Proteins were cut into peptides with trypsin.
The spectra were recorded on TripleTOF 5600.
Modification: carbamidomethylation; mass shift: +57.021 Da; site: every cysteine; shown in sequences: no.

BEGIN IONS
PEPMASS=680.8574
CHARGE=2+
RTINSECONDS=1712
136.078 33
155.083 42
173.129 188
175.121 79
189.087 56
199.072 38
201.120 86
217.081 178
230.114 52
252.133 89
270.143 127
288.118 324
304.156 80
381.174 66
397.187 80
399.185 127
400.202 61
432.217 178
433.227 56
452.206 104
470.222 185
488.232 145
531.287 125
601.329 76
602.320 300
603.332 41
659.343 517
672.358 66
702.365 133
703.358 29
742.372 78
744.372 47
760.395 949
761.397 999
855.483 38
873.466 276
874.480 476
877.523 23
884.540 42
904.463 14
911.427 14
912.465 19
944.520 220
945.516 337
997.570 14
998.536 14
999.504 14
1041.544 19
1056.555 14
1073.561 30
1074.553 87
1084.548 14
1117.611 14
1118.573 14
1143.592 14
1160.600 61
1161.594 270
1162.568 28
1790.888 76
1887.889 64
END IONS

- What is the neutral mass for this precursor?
  The calculation (m/z − 1.00728) × 2 returns 1359.700 Da.

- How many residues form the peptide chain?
  13 residues in total.

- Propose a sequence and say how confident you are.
  SLSEAITGAVQER [firm]

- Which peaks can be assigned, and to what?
  173.129 = a2+, 175.121 = y1+, 189.087 = int SE-CO, 199.072 = int SE-H2O, 201.120 = b2+, 217.081 = int SE, 230.114 = int TGA, 270.143 = b3-H2O+, 288.118 = int SEA, 304.156 = y2+, 399.185 = b4-H2O+, 432.217 = y3+, 470.222 = b5-H2O+, 488.232 = b5+, 531.287 = y4+, 601.329 = b6+, 602.320 = y5+, 659.343 = y6+, 702.365 = b7+, 742.372 = y7-H2O+, 760.395 = y7+, 855.483 = y8-H2O+, 873.466 = y8+, 944.520 = y9+, 1073.561 = y10+, 1160.600 = y11+